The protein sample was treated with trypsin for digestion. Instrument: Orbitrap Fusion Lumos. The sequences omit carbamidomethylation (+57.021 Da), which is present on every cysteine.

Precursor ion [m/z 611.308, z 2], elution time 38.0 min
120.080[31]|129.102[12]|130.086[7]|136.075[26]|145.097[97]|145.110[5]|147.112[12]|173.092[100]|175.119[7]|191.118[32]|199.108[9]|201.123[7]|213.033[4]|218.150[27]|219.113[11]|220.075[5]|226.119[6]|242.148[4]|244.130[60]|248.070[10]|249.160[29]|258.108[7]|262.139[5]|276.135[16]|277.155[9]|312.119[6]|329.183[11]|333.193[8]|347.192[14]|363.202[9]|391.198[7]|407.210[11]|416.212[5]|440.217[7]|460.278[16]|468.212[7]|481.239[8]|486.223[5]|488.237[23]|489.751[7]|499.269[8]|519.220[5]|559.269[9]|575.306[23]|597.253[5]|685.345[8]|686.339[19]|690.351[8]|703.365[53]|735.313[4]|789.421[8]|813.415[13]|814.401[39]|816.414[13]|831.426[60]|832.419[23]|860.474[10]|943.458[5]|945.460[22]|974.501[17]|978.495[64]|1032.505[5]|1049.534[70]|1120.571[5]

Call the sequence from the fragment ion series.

The uncharged mass of the precursor at m/z 611.308 (2+) is 1220.601 Da.

y series (read from the C-terminus; start 19.018, water plus a proton):
y1 147.112: +128.094 = K
y2 218.150: +71.038 = A
y3 347.192: +129.042 = E
y4 460.278: +113.086 = L/I
y5 575.306: +115.028 = D
y6 703.365: +128.059 = Q
y7 831.426: +128.061 = Q
y8 978.495: +147.069 = F
y9 1049.534: +71.039 = A
y10 1120.571: +71.037 = A
What is left from the last y ion to MH+: 101.04 = T

b series | from N-terminus | start H+ (1.007):
b2 173.092: +172.085 = a mass that would fit A + T
b3 244.130: +71.038 = A
b4 391.198: +147.068 = F

We match the spectrum to TAAFQQDLEAK, calculated mass 1220.604 Da. Telling L from I takes more than these masses.

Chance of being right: 99%
What each peak is: F immonium = 120.080, y(1)-18 = 129.102, y(1)-17 = 130.086, a(2) = 145.097, y(1) = 147.112, b(2) = 173.092, AF-28 internal = 191.118, y(2)-17 = 201.123, y(2) = 218.150, AF internal = 219.113, b(3)-18 = 226.119, b(3) = 244.130, FQ internal = 276.135, y(3)-18 = 329.183, y(3) = 347.192, a(4) = 363.202, b(4) = 391.198, y(7)-18^2 = 407.210, y(7)^2 = 416.212, y(4) = 460.278, y(8)-17^2 = 481.239, QDLE internal = 486.223, y(8)^2 = 489.751, FQQD internal = 519.220, y(5) = 575.306, y(6)-18 = 685.345, y(6)-17 = 686.339, y(6) = 703.365, y(7)-18 = 813.415, y(7)-17 = 814.401, y(7) = 831.426, y(8) = 978.495, y(9)-17 = 1032.505, y(9) = 1049.534, y(10) = 1120.571